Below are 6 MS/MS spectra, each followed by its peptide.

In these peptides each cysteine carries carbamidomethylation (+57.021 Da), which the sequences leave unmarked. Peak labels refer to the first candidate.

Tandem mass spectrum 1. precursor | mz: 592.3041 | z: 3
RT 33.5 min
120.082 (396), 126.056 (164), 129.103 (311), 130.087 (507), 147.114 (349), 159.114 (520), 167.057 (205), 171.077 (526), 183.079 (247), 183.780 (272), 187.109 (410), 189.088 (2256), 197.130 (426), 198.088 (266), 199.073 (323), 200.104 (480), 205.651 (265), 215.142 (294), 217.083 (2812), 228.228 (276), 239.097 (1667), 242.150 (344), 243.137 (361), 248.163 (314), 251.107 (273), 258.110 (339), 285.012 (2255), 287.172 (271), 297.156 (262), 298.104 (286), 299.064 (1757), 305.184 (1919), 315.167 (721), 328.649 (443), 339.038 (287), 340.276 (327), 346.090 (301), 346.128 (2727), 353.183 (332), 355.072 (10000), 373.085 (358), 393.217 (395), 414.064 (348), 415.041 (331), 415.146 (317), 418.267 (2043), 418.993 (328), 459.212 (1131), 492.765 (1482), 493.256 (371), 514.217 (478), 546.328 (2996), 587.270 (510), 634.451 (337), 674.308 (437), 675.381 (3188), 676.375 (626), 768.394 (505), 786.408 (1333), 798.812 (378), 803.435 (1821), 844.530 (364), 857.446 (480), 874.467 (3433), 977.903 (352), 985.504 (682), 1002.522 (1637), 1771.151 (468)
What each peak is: 147.114 = y1; 248.163 = y2; 305.184 = y3; 418.267 = y4; 546.328 = y6; 803.435 = y8; 874.467 = y9; 1002.522 = y10; 217.083 = b2; 346.128 = b3; 459.212 = b4; 587.270 = b5; 674.308 = b6; 129.103 = y1-H2O; 130.087 = y1-NH3; 287.172 = y3-H2O; 786.408 = y8-NH3; 393.217 = y8-H2O²⁺; 857.446 = y9-NH3; 985.504 = y10-NH3; 492.765 = y10-H2O²⁺; 493.256 = y10-NH3²⁺; 199.073 = b2-H2O; 189.088 = a2; 159.114 = int SV-CO; 187.109 = int SV; 200.104 = int QA; 215.142 = int EL-CO; 242.150 = int LQ; 243.137 = int EL; 258.110 = int QE; 297.156 = int QSV-H2O; 315.167 = int QSV
Proposed sequence: SEELQSVQAQEGALGTK (high, 99%)

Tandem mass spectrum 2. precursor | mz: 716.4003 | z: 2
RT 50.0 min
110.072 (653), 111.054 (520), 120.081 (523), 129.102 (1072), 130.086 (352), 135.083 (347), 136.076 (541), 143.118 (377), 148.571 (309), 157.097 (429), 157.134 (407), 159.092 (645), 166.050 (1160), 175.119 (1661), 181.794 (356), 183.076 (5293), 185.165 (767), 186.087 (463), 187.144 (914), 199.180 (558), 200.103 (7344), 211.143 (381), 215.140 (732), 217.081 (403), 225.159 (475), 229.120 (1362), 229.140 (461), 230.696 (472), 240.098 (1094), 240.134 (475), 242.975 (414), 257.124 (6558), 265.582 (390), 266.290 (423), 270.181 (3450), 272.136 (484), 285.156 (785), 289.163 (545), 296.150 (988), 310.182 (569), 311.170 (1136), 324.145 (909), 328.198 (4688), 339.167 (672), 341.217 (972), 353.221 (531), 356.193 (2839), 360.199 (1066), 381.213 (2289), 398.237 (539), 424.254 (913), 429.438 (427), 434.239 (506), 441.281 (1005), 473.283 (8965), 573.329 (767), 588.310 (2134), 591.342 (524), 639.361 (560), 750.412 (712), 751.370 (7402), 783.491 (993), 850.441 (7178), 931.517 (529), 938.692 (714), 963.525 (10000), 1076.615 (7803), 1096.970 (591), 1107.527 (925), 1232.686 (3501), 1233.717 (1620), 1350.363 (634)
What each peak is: 175.119 = y1; 289.163 = y2; 360.199 = y3; 473.283 = y4; 588.310 = y5; 751.370 = y6; 850.441 = y7; 963.525 = y8; 1076.615 = y9; 200.103 = b2; 257.124 = b3; 356.193 = b4; 272.136 = y2-NH3; 183.076 = b2-NH3; 240.098 = b3-NH3; 339.167 = b4-NH3; 328.198 = a4; 129.102 = int GV-CO; 157.097 = int GV; 186.087 = int QG; 229.120 = int DI; 270.181 = int GVI; 285.156 = int QGV; 398.237 = int QGVI; 136.076 = immonium Y
Proposed sequence: AQGVILVYDIANR (high, 99%)

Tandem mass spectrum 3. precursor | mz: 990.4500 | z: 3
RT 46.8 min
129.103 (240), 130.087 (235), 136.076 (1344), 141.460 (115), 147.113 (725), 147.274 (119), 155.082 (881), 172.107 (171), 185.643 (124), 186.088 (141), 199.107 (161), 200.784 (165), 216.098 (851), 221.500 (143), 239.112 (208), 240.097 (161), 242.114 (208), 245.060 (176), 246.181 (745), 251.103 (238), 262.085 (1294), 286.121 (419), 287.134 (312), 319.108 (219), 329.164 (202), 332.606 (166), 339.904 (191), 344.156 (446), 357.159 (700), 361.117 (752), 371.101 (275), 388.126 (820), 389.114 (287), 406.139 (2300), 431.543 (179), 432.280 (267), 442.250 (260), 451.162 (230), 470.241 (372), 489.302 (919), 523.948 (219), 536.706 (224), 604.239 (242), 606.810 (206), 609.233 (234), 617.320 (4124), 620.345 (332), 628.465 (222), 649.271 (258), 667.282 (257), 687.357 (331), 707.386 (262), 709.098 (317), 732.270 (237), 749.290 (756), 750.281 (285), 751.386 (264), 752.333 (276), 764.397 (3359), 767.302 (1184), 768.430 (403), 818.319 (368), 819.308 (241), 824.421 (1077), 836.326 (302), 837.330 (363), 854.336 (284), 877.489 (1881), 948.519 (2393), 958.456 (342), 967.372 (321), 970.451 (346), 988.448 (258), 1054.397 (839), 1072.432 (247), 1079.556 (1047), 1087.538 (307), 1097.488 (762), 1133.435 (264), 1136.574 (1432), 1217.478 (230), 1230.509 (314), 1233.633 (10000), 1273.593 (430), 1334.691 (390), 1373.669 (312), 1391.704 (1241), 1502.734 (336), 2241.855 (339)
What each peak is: 147.113 = y1; 246.181 = y2; 432.280 = y4; 489.302 = y5; 620.345 = y6; 764.397 = y8; 877.489 = y9; 948.519 = y10; 1079.556 = y11; 1136.574 = y12; 1233.633 = y13; 617.320 = y13²⁺; 1334.691 = y14; 1391.704 = y15; 824.421 = y17²⁺; 262.085 = b2; 319.108 = b3; 406.139 = b4; 604.239 = b6; 767.302 = b7; 854.336 = b8; 129.103 = y1-H2O; 130.087 = y1-NH3; 1502.734 = y16-NH3; 751.386 = y16-H2O²⁺; 1273.593 = y25-H2O²⁺; 245.060 = b2-NH3; 388.126 = b4-H2O; 389.114 = b4-NH3; 749.290 = b7-H2O; 750.281 = b7-NH3; 836.326 = b8-H2O; 967.372 = b9-H2O; 1054.397 = b10-H2O; 155.082 = int PG; 186.088 = int QG; 199.107 = int PT; 216.098 = int SQ; 242.114 = int GSP; 251.103 = int YS; 286.121 = int PGM; 287.134 = int QGT; 344.156 = int SQQ; 357.159 = int PGMA; 470.241 = int PGMAL; 136.076 = immonium Y
Proposed sequence: M(ox)NGSPTYSMSYSQQGTPGMALGSMGSVVK (fairly high, 90%)

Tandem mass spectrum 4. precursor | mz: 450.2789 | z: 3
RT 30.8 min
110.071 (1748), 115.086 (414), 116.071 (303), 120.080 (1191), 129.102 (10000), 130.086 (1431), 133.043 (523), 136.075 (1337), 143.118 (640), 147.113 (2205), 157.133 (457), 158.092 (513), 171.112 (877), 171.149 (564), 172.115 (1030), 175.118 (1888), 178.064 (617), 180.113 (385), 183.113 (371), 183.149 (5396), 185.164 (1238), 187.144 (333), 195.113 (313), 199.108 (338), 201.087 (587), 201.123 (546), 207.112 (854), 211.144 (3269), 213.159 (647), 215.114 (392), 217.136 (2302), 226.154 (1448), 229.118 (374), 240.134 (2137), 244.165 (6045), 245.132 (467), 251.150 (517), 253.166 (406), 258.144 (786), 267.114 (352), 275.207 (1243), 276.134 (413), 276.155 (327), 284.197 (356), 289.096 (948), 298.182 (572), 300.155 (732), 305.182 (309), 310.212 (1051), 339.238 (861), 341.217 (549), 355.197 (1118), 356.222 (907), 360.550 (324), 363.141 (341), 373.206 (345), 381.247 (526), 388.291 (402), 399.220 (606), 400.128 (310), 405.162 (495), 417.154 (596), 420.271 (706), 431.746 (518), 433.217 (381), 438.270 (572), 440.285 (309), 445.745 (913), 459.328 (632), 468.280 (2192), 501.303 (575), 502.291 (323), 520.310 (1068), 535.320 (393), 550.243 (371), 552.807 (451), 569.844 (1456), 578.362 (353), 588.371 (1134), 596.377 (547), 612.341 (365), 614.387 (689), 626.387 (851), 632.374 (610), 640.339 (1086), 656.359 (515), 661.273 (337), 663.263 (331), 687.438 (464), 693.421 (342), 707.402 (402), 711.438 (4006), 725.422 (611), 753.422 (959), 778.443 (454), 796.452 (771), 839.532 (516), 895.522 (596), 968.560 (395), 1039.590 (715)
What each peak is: 147.113 = y1; 244.165 = y2; 373.206 = y3; 501.303 = y4; 614.387 = y5; 711.438 = y6; 356.222 = y6²⁺; 839.532 = y7; 420.271 = y7²⁺; 520.310 = y9²⁺; 569.844 = y10²⁺; 626.387 = y11²⁺; 211.144 = b2; 310.212 = b3; 381.247 = b4; 129.102 = y1-H2O; 130.086 = y1-NH3; 226.154 = y2-H2O; 355.197 = y3-H2O; 596.377 = y5-H2O; 693.421 = y6-H2O; 183.149 = a2; 284.197 = int LVA; 300.155 = int VAE; 339.238 = int KPL; 468.280 = int EKPL
Proposed sequence: PLVAEKPLKEPK (high, 99%)
Another precursor seems to contribute: MICQQVEAIKK (3+, m/z 449.91): 245.132 = b2; 275.207 = y2; 388.291 = y3; 405.162 = b3; 459.328 = y4; 588.371 = y5; 661.273 = b5; 687.438 = y6

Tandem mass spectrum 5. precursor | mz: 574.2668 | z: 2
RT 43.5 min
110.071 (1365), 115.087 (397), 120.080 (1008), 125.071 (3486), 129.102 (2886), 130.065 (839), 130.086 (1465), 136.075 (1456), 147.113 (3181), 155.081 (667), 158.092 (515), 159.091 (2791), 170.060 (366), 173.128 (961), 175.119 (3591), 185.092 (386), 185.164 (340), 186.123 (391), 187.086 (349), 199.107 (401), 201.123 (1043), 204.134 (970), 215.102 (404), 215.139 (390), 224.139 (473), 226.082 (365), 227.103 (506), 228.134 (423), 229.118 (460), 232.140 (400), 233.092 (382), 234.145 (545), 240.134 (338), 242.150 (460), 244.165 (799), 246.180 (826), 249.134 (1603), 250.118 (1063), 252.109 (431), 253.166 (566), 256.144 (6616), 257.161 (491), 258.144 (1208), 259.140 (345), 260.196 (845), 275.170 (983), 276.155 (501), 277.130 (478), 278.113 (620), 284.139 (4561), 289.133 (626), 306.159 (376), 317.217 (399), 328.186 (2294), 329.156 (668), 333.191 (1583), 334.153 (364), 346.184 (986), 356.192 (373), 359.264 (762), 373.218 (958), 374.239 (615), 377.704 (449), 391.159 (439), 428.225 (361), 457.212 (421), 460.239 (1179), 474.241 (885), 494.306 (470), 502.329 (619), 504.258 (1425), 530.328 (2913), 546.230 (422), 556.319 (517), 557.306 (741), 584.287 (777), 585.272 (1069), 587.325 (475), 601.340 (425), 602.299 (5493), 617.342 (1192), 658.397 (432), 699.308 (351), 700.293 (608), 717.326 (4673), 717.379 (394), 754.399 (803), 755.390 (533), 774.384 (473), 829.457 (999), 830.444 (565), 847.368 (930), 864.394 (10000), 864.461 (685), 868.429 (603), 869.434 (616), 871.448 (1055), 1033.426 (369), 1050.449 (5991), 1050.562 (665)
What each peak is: 175.119 = y1; 232.140 = y2; 346.184 = y3; 474.241 = y4; 602.299 = y5; 717.326 = y6; 864.394 = y7; 284.139 = b2; 546.230 = b4; 158.092 = y1-NH3; 329.156 = y3-NH3; 457.212 = y4-NH3; 585.272 = y5-NH3; 700.293 = y6-NH3; 847.368 = y7-NH3; 256.144 = a2; 391.159 = int FDQ; 120.080 = immonium F; 159.091 = immonium W
Proposed sequence: PWFDQQNGR (high, 99%)

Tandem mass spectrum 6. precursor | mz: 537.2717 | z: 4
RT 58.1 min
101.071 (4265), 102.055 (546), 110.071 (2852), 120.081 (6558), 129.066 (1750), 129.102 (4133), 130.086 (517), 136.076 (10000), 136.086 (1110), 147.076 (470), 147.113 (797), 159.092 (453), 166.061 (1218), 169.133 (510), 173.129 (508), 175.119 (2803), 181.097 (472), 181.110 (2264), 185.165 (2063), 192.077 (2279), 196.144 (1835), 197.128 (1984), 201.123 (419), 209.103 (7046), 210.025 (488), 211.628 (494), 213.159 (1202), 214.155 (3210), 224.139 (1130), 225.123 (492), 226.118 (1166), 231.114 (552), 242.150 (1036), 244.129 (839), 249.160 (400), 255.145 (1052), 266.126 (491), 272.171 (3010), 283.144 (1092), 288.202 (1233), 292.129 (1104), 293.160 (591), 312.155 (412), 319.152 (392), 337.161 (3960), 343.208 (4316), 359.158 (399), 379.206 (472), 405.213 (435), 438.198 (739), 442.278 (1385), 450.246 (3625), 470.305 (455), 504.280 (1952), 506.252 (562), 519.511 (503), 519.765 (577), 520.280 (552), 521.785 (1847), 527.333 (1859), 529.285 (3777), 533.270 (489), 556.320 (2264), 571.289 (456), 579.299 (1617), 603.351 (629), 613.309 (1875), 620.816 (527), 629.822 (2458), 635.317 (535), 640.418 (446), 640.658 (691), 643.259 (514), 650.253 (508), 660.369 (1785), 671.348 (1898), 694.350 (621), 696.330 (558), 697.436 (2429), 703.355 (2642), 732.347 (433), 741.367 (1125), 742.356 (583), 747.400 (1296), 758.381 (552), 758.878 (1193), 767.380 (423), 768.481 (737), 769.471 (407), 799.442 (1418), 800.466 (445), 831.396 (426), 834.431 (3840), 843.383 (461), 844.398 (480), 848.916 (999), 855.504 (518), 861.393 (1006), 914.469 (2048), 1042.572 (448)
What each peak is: 175.119 = y1; 272.171 = y2; 343.208 = y3; 442.278 = y4; 556.320 = y5; 671.348 = y6; 799.442 = y7; 914.469 = y8; 1042.572 = y9; 521.785 = y9²⁺; 579.299 = y10²⁺; 629.822 = y11²⁺; 703.355 = y12²⁺; 767.380 = y13²⁺; 848.916 = y14²⁺; 519.511 = y17⁴⁺; 209.103 = b2; 337.161 = b3; 450.246 = b4; 613.309 = b5; 741.367 = b6; 255.145 = y2-NH3; 620.816 = y11-H2O²⁺; 694.350 = y12-H2O²⁺; 758.381 = y13-H2O²⁺; 758.878 = y13-NH3²⁺; 319.152 = b3-H2O; 181.110 = a2; 214.155 = int QI-CO; 242.150 = int QI; 244.129 = int DK; 266.126 = int HQ; 292.129 = int YQ; 359.158 = int DKD; 379.206 = int HQI; 405.213 = int QIY; 533.270 = int QIYQ; 101.071 = immonium Q; 110.071 = immonium H; 120.081 = immonium F; 136.076 = immonium Y; 519.765 = y17⁴⁺+i
Proposed sequence: AHQIYQFTDKDKDNVAPR (high, 99%)

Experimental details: Species sampled: Homo sapiens. Fragmentation | HCD.